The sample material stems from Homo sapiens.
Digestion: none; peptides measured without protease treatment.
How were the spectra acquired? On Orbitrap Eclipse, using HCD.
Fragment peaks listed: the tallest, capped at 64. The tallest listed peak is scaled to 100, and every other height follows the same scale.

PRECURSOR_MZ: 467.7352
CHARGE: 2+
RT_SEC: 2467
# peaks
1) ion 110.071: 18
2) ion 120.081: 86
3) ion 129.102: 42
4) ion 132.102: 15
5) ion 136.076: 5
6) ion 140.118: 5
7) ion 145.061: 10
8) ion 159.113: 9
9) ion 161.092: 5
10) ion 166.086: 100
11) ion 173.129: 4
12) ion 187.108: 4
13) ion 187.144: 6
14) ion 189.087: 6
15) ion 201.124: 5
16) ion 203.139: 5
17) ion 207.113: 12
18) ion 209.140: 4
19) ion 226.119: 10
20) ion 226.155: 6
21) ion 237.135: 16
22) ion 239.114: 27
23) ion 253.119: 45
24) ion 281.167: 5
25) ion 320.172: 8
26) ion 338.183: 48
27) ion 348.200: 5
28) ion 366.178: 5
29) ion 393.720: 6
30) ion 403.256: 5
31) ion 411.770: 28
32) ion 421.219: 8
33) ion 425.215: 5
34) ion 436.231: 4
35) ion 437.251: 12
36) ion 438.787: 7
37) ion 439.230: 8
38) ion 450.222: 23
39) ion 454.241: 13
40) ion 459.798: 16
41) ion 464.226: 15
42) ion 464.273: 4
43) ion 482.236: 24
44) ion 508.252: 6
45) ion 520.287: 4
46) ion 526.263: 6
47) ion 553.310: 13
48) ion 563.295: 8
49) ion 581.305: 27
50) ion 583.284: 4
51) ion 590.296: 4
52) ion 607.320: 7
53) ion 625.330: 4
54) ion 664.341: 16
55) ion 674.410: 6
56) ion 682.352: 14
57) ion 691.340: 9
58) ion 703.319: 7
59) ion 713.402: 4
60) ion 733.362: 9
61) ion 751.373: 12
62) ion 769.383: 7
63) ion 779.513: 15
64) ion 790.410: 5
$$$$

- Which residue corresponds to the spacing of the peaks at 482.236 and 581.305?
  Gap: 99.069 | Match: valine (V) | Residue mass: 99.068

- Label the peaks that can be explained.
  {"imm(H)": 110.071, "imm(F)": 120.081, "b_2": 145.061, "int SV-CO": 159.113, "int TS-CO": 161.092, "y_1": 166.086, "int VT-CO": 173.129, "int SV": 187.108, "int TS": 189.087, "int VT": 201.124, "int HV-CO": 209.140, "b_3-H2O": 226.119, "int HV": 237.135, "int TH": 239.114, "y_2": 253.119, "int VTH-H2O": 320.172, "int VTH": 338.183, "int SVTH": 425.215, "int VTHV": 437.251, "int THVT": 439.230, "a_5": 454.241, "b_5-H2O": 464.226, "b_5": 482.236, "a_6": 553.310, "b_6-H2O": 563.295, "b_6": 581.305, "y_5": 590.296, "b_7-H2O": 664.341, "b_7": 682.352, "y_6": 691.340, "b_8-H2O": 751.373, "b_8": 769.383, "y_7": 790.410}

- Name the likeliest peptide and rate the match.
  1. GSVTHVTSF	99%

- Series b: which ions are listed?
  b2, b5, b6, b7 and b8.

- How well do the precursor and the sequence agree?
  We calculate m/z 467.7351, so the error is +0.3 ppm.

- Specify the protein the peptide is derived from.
  Smoothelin (SMTN, P53814), residues 522 to 530.

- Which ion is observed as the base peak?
  The ion y_1 gives the peak at m/z 166.086; it corresponds to the last residue (F), charge 1+.